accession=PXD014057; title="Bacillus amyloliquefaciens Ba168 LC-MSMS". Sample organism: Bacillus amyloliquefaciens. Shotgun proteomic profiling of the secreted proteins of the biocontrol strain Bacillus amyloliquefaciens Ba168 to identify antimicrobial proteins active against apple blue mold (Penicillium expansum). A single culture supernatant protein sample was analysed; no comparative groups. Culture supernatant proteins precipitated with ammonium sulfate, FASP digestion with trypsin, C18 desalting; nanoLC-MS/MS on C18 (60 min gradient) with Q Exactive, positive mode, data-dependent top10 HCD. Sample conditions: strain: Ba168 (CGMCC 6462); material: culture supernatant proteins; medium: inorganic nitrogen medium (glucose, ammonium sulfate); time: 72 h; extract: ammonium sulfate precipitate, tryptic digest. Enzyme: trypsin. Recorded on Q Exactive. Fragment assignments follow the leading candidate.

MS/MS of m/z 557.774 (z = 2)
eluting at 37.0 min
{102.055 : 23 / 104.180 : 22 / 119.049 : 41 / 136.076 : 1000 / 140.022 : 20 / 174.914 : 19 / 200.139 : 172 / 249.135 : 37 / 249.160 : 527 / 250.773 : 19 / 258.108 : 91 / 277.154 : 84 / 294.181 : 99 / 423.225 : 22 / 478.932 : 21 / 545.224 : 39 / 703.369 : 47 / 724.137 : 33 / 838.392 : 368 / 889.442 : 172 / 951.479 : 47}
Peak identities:
294.18: y2
423.23: y3
838.39: y7
951.48: y8
277.15: b2
249.16: a2
258.11: int(EQ)
102.06: immonium E
136.08: immonium Y
Leading candidate: YLGTEQEFK
Chance of being right: 99%
PTMs: none | Intensity explained: 78% | Bond coverage: 4 of 8 | Observed mass: 1113.533 Da | Order not shown by the fragments: G3-Q6, F8-K9